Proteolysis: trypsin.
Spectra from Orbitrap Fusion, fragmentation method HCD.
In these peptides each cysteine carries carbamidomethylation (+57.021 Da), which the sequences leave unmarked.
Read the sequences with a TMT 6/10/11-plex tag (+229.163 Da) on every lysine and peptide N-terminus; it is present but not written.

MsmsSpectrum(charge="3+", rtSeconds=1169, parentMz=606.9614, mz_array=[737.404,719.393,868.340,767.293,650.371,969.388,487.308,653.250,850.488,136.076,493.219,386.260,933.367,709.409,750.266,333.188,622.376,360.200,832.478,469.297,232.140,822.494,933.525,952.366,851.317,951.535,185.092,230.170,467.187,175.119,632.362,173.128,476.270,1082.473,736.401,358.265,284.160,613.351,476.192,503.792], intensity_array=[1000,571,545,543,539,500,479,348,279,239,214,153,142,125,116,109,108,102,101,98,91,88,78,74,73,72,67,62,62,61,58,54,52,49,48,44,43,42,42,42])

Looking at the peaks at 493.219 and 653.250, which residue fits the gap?
They sit 160.031 apart, and that matches cysteine (C) with carbamidomethylation (residue mass 160.031).

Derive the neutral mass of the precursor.
1817.862 Da, where the mass equals 3 times (m/z − 1.00728).

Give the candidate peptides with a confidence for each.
{"GVTYSLTTNCCTGR": "secure"}

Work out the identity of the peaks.
immonium Y 136.076
y1 175.119
cleaved tag 230.170
y2 232.140
y3 333.188
a2 358.265
b2 386.260
b3-H2O 469.297
y4-NH3 476.192
b3 487.308
y4 493.219
a4 622.376
b4-H2O 632.362
b4 650.371
y5 653.250
a5 709.409
b5-H2O 719.393
b5 737.404
y6-NH3 750.266
y6 767.293
a6 822.494
b6-H2O 832.478
b6 850.488
y7-NH3 851.317
y7 868.340
b7-H2O 933.525
b7 951.535
y8-NH3 952.366
y8 969.388
y9 1082.473

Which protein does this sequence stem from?
Sperm acrosome membrane-associated protein 4 (SPACA4, Q8TDM5), residues 81 to 94.